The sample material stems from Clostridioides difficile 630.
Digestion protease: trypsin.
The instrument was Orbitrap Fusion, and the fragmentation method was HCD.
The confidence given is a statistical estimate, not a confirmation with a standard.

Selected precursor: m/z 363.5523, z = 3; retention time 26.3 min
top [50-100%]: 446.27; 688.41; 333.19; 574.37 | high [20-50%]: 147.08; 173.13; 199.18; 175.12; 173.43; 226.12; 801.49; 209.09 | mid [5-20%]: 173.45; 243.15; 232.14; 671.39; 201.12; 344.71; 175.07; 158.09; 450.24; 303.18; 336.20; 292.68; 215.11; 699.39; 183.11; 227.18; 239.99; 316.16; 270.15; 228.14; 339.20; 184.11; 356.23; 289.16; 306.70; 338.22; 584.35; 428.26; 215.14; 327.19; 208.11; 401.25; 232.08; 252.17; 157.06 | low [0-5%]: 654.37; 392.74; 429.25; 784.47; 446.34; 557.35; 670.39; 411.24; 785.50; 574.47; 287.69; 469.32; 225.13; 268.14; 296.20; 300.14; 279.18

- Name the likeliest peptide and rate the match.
  1) SSLINKLTGR: 99%

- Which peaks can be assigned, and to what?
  {"175.12": "y1", "232.14": "y2", "333.19": "y3", "446.27": "y4", "574.37": "y5", "287.69": "y5^2", "688.41": "y6", "344.71": "y6^2", "801.49": "y7", "401.25": "y7^2", "175.07": "b2", "158.09": "y1-NH3", "215.11": "y2-NH3", "316.16": "y3-NH3", "428.26": "y4-H2O", "557.35": "y5-NH3", "671.39": "y6-NH3", "336.20": "y6-NH3^2", "784.47": "y7-NH3", "392.74": "y7-NH3^2", "157.06": "b2-H2O", "270.15": "b3-H2O", "147.08": "a2", "173.13": "internal SL-CO", "183.11": "internal SL-H2O", "199.18": "internal LI-CO", "201.12": "internal SL", "215.14": "internal LT", "227.18": "internal LI", "228.14": "internal IN", "243.15": "internal NK", "356.23": "internal INK"}

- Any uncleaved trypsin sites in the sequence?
  Yes, 1: after K6.

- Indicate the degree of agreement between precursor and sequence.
  A theoretical m/z of 363.5523 puts the error at +0.1 ppm.

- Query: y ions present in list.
  y1, y2, y3, y4, y5, y6 and y7.